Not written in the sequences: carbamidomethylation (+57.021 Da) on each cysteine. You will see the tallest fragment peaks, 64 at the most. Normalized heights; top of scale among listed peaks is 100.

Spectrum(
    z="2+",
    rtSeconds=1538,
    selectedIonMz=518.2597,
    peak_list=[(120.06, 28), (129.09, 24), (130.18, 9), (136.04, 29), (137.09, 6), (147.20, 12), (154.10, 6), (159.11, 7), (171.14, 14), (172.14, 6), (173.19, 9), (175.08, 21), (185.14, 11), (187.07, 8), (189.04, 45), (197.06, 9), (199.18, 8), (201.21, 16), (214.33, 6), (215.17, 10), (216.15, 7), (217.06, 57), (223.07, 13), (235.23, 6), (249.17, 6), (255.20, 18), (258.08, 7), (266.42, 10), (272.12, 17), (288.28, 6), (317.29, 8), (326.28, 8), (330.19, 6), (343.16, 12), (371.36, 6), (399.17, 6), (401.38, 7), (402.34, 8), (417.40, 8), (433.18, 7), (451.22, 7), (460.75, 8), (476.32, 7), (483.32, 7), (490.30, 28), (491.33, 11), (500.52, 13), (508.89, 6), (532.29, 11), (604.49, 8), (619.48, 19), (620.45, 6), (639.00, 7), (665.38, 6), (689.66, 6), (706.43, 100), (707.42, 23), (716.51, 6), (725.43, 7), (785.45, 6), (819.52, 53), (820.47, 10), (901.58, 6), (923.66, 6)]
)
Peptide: SEISEFAPR (confident)
Modifications: none | Molecular formula: C45H70N12O16 | Calculated mass: 1034.5033 Da | Error: +1.5 ppm
Explained peaks:
175.08 → y1
272.12 → y2
343.16 → y3
490.30 → y4
706.43 → y6
819.52 → y7
217.06 → b2
330.19 → b3
255.20 → y2-NH3
326.28 → y3-NH3
199.18 → b2-H2O
399.17 → b4-H2O
189.04 → a2
120.06 → imm. F
491.33 → y4 iso1
707.42 → y6 iso1
820.47 → y7 iso1

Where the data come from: This one is from Buchnera aphidicola str. APS (Acyrthosiphon pisum). The enzyme used for digestion was trypsin. Data were collected on Orbitrap Fusion. Expect fragment mass errors of up to 0.5 m/z.